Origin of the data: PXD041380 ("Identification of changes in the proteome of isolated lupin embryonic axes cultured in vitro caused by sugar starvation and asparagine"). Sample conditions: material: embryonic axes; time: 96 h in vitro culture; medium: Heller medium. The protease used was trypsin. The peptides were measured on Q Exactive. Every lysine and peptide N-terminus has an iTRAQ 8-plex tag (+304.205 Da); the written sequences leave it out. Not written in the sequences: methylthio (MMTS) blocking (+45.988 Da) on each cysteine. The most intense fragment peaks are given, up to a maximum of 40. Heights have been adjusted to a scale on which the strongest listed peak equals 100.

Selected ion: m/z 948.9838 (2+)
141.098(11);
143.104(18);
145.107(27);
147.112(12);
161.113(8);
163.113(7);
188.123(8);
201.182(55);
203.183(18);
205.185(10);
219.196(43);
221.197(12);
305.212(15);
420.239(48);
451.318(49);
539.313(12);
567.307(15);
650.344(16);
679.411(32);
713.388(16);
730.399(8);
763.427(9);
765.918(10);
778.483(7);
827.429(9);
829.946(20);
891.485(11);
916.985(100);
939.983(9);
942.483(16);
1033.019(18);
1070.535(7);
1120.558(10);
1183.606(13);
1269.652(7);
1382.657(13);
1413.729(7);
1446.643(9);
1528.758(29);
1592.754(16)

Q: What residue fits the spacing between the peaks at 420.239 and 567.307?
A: The spacing comes out at 147.068. That corresponds to phenylalanine (F), residue mass 147.068.

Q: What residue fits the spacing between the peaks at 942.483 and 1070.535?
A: Observed difference: 128.052. Matching residue: glutamine (Q). Residue mass: 128.059.

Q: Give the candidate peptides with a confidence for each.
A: DFM(ox)IQGGDFDK
ID confidence: very strong
Other candidates: none

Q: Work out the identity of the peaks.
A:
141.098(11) unassigned;
143.104(18) unassigned;
145.107(27) unassigned;
147.112(12) unassigned;
161.113(8) unassigned;
163.113(7) unassigned;
188.123(8) unassigned;
201.182(55) unassigned;
203.183(18) unassigned;
205.185(10) unassigned;
219.196(43) unassigned;
221.197(12) unassigned;
305.212(15) intact tag;
420.239(48) b1;
451.318(49) y1;
539.313(12) a2;
567.307(15) b2;
650.344(16) b3-CH4SO;
679.411(32) unassigned;
713.388(16) unassigned;
730.399(8) unassigned;
763.427(9) b4-CH4SO;
765.918(10) unassigned;
778.483(7) unassigned;
827.429(9) b4;
829.946(20) unassigned;
891.485(11) b5-CH4SO;
916.985(100) parent-CH4SO++;
939.983(9) parent-H2O++;
942.483(16) y6;
1033.019(18) unassigned;
1070.535(7) y7;
1120.558(10) b8-CH4SO;
1183.606(13) unassigned;
1269.652(7) unassigned;
1382.657(13) b10-CH4SO;
1413.729(7) y10-CH4SO;
1446.643(9) b10;
1528.758(29) unassigned;
1592.754(16) unassigned

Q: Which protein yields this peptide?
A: Peptidyl-prolyl cis-trans isomerase (Lalb_Chr02g0144561, A0A6A5MVZ7, Lupinus albus), residues 135 to 145 (other genes whose proteins hold it: 1).

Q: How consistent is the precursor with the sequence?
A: From the calculated m/z, 948.9847, an error of -1.0 ppm follows.

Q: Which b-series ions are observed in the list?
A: b1, b2, b4 and b10.